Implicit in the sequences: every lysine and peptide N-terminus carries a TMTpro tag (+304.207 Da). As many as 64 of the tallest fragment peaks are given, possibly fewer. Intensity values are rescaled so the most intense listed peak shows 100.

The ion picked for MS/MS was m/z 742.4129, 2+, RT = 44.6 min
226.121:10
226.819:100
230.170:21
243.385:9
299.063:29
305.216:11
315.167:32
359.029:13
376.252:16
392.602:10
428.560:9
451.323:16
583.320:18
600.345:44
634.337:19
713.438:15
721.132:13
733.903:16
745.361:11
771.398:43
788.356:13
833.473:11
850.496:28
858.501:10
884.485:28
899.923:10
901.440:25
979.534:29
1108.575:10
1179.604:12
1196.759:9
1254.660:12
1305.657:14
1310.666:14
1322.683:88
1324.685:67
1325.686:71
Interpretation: AEEHLPNTLR (high, 99%)
PTMs: only the fixed ones | Formula: C58[13C]7H107N17[15N]2O20 | Matched intensity: 33% | Backbone bonds with an ion: 5 of 9 | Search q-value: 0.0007 | Protein: Glutamate--tRNA ligase (gltX, Q6MKR6) | Protein's organism: Bdellovibrio bacteriovorus | Neutral mass: 1482.811 Da
Identified fragments: 305.216 [cleaved tag]; 376.252 [b1]; 583.320 [y5-NH3]; 600.345 [y5]; 634.337 [b3]; 713.438 [y6]; 733.903 [p-NH3^2]; 771.398 [b4]; 833.473 [y7-NH3]; 850.496 [y7]; 884.485 [b5]; 979.534 [y8]; 1108.575 [y9]; 1179.604 [b8-NH3]

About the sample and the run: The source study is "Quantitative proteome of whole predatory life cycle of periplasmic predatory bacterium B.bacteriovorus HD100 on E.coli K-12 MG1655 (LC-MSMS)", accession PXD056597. Organism: Bdellovibrio bacteriovorus HD100. Recorded for this sample: strain: HD100 and K-12 MG1655; material: cell pellet; genotype: wild type; medium: Ca/HEPES buffer. Proteins were proteolysed with trypsin. Analysis was carried out on Orbitrap Fusion Lumos.